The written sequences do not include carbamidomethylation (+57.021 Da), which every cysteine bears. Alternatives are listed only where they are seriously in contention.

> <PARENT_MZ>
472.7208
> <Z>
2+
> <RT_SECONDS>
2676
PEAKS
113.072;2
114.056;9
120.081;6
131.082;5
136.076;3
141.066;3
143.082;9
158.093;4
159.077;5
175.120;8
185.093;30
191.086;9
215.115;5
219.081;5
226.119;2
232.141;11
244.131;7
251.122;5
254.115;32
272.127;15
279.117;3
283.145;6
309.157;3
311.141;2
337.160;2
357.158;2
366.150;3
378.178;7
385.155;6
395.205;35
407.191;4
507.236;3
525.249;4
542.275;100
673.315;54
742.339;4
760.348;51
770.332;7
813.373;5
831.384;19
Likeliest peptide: (ac)-AASMFYGR
Probability correct: 99%
Formula: C42H61N11O12S
Calculated mass: 943.4222 Da
Precursor mass error: +5.1 ppm
Share of listed intensity explained: 94%
Observed mass: 943.427 Da
Stretches of unproven order: none
Peak identities: 114.056 = b1, 120.081 = imm(F), 131.082 = internal-AS-CO, 136.076 = imm(Y), 141.066 = internal-AS-H2O, 158.093 = y1-NH3, 159.077 = internal-AS, 175.120 = y1, 185.093 = b2, 191.086 = internal-SM-CO, 215.115 = y2-NH3, 219.081 = internal-SM, 232.141 = y2, 244.131 = a3, 251.122 = internal-MF-CO, 254.115 = b3-H2O, 272.127 = b3, 279.117 = internal-MF, 283.145 = internal-FY-CO, 311.141 = internal-FY, 337.160 = y5²⁺, 366.150 = internal-SMF, 378.178 = y3-NH3, 385.155 = b4-H2O, 395.205 = y3, 407.191 = y7-H2O²⁺, 525.249 = y4-NH3, 542.275 = y4, 673.315 = y5, 742.339 = y6-H2O, 760.348 = y6, 813.373 = y7-H2O, 831.384 = y7

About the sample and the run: Material from Homo sapiens was analysed. The digestion used trypsin. Fragmentation: HCD.